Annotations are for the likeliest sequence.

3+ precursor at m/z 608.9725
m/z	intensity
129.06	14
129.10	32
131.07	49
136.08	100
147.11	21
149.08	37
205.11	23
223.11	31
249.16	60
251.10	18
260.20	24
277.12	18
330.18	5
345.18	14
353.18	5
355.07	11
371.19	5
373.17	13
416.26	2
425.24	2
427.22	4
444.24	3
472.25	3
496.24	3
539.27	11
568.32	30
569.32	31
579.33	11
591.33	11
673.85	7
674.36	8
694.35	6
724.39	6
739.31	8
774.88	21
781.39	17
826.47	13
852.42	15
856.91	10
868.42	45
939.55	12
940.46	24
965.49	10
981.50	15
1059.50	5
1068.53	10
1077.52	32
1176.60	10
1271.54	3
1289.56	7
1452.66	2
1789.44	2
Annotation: 147.11 is y1 +K, 260.20 is y2 +L, 724.39 is y6, 427.22 is y7(2+) +E, 940.46 is y8 +S, 1077.52 is y9 +H, 539.27 is y9(2+), 1176.60 is y10 +V, 673.85 is y12(2+) +GL, 774.88 is y14(2+) +SD, 129.10 is y1-18, 1059.50 is y9-18, 249.16 is a2, 373.17 is internal-SDGL, 136.08 is imm Y, 674.36 is y12(2+) iso1
Rank 1: IYSDGLVHSEFSTELK
Certainty: 0.99
Modified residues: none
Formula: C82H125N19O28
Precursor error: +0.8 ppm
Protein match: 2-oxoisovalerate dehydrogenase subunit alpha (PF3D7_1312600, Q8IEJ6)
Location: 36-51
Measured neutral mass: 1823.896 Da

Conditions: Sample origin: Plasmodium falciparum 3D7. The digesting enzyme was trypsin. Instrument: Q Exactive HF-X, HCD.